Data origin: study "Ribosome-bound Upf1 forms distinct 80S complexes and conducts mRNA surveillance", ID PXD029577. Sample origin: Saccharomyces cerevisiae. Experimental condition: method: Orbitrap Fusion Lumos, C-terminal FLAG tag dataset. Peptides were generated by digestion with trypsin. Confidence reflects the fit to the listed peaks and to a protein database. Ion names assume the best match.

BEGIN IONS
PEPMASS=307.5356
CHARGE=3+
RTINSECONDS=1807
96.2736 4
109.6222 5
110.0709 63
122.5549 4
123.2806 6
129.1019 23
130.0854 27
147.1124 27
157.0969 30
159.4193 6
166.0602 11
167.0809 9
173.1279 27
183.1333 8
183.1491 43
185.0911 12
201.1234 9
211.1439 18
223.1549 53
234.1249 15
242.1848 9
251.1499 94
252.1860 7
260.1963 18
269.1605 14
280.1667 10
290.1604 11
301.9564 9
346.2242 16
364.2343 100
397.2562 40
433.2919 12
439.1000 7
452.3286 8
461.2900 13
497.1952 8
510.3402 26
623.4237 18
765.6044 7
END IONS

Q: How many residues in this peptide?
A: Residue count: 8.

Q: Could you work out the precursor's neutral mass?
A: 919.585 Da, from (m/z − 1.00728) × 3.

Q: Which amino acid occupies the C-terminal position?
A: K = lysine.

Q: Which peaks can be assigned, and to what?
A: 147.1124 -> y1 +K, 260.1963 -> y2 +I, 397.2562 -> y3 +H, 510.3402 -> y4 +L, 623.4237 -> y5 +L, 201.1234 -> b2 +IS, 129.1019 -> y1-H2O, 130.0854 -> y1-NH3, 242.1848 -> y2-H2O, 280.1667 -> b3-H2O, 173.1279 -> a2, 364.2343 -> internal LLH, 461.2900 -> internal PLLH, 110.0709 -> imm. H

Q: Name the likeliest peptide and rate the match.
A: ISPLLHIK (confident, 99%)

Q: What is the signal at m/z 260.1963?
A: Ion: y2. m/z: 260.1963. Corresponds to the last 2 residues (IK), charge 1+.